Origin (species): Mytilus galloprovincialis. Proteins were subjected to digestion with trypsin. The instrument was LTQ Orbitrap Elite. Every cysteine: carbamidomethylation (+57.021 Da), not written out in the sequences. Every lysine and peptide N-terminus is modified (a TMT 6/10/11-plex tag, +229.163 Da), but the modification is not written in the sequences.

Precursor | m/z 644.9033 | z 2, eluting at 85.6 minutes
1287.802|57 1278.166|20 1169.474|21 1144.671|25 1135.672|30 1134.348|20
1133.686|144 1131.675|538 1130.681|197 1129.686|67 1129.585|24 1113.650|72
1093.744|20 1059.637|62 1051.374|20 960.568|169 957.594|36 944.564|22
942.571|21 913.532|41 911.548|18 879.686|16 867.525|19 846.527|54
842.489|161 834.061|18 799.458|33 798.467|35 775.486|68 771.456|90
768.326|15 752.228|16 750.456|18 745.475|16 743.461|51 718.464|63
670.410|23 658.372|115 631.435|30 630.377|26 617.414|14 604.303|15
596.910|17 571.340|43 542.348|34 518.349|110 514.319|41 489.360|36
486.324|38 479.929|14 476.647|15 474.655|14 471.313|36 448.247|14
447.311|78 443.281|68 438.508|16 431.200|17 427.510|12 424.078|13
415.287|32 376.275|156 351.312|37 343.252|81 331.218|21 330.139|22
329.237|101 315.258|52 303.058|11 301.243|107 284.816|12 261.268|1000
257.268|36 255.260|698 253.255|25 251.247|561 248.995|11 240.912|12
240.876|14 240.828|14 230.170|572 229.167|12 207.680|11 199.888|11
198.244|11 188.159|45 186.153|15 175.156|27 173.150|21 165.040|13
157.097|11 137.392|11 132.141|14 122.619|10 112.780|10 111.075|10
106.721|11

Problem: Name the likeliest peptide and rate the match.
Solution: VNAGSLAAK
P(correct): 99%

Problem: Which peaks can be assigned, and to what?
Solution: 230.170: whole tag, 301.243: a1, 329.237: b1, 330.139: NAGS internal, 376.275: y1, 415.287: a2, 443.281: b2, 447.311: y2, 486.324: a3, 514.319: b3, 518.349: y3, 571.340: b4, 630.377: a5, 631.435: y4, 658.372: b5, 718.464: y5, 743.461: a6, 771.456: b6, 775.486: y6, 842.489: b7, 846.527: y7, 913.532: b8, 960.568: y8

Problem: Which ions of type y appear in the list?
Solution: y1, y2, y3, y4, y5, y6, y7 and y8.

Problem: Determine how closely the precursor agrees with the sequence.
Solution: The theoretical m/z is 644.9031, which gives an error of +0.3 ppm.